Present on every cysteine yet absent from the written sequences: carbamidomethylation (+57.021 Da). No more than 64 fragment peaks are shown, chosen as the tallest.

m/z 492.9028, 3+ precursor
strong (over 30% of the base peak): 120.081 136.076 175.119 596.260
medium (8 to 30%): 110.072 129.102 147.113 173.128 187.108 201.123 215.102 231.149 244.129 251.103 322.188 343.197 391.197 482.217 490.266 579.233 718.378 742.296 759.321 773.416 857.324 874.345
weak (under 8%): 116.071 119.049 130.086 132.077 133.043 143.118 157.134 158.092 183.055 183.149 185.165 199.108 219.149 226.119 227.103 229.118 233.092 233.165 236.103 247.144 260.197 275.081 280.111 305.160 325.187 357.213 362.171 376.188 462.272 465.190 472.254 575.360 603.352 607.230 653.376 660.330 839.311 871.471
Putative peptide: KDVFIDYNCFR, probability 0.99
Elemental formula: C67H97N17O19S; Calculated monoisotopic mass: 1475.6867 Da; Matched intensity: 72%; Backbone bonds with an ion: 9 of 10; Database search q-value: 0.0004; Neutral mass: 1475.687 Da; Order not fixed by the main ion series: K1-D2
Annotated peaks: [(175.119, "y1 +R"), (322.188, "y2 +F"), (482.217, "y3 +C"), (596.260, "y4 +N"), (759.321, "y5 +Y"), (874.345, "y6 +D"), (244.129, "b2 +KD"), (343.197, "b3 +V"), (490.266, "b4 +F"), (603.352, "b5 +I"), (718.378, "b6 +D"), (158.092, "y1-NH3"), (305.160, "y2-NH3"), (465.190, "y3-NH3"), (579.233, "y4-NH3"), (742.296, "y5-NH3"), (857.324, "y6-NH3"), (226.119, "b2-H2O"), (227.103, "b2-NH3"), (325.187, "b3-H2O"), (472.254, "b4-H2O"), (462.272, "a4"), (187.108, "int(DV-CO)"), (201.123, "int(ID-CO)"), (215.102, "int(DV)"), (219.149, "int(VF-CO)"), (229.118, "int(ID)"), (247.144, "int(VF)"), (275.081, "int(NC)"), (362.171, "int(DVF)"), (376.188, "int(FID)"), (120.081, "immonium F"), (133.043, "immonium C(cam)"), (136.076, "immonium Y")]

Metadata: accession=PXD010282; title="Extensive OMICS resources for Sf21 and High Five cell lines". Species listed for the study: Spodoptera frugiperda and Trichoplusia ni. The proteins underwent trypsin digestion. Fragments with a clear isotope pattern were recalculated as singly charged ions.